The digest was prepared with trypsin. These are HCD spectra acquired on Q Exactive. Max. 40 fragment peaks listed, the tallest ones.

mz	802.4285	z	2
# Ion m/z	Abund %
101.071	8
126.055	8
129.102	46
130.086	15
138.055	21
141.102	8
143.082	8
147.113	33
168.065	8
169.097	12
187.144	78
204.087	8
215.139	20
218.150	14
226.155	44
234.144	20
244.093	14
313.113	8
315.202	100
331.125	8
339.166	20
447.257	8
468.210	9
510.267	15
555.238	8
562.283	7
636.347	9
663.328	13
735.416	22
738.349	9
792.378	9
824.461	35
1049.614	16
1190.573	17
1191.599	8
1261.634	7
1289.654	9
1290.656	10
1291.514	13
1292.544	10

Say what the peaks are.
147.113 y(1), 218.150 y(2), 315.202 y(3), 824.461 y(9), 1049.614 y(11), 339.166 b(3), 468.210 b(4), 555.238 b(5), 510.267 b(10)++, 1190.573 b(12), 1289.654 b(13), 129.102 y(1)-H2O, 130.086 y(1)-NH3, 313.113 NES-H2O internal, 331.125 NES internal, 101.071 Q immonium, 1290.656 b(13) isotope

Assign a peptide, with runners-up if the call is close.
(-17.03)-QINESPKPAAGNVPAK (almost certain, 99%)

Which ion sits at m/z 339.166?
m/z 339.166, ion b(3), the first 3 residues (QIN), charge 1+.

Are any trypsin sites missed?
None were missed.